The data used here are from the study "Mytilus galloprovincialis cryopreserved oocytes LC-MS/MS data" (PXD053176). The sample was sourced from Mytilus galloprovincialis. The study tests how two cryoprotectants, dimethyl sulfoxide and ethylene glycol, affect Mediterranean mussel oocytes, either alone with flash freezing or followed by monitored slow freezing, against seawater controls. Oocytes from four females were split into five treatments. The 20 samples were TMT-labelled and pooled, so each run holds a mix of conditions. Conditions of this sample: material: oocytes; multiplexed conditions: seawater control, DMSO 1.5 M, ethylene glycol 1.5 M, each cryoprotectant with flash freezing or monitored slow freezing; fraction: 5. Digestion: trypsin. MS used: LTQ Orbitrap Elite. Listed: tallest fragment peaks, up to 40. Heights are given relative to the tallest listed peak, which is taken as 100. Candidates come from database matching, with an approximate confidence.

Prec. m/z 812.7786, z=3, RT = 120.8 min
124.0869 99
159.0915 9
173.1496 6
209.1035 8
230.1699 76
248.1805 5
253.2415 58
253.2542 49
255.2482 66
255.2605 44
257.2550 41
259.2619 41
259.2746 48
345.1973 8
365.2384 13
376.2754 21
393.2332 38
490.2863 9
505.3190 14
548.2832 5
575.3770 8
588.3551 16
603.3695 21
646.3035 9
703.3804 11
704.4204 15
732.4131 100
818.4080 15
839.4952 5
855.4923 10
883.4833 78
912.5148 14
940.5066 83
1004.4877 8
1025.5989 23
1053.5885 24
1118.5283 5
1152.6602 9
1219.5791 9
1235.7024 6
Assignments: {"tag ion": 230.17, "y1": 376.28, "b3": 646.30, "immonium W": 159.09, "b1": 345.20}
Likeliest peptide: [TMT6plex]-DWDVQK[TMT6plex]DDAEVTLSK[TMT6plex]
Confidence in the match: tentative
Neutral mass: 2435.314 Da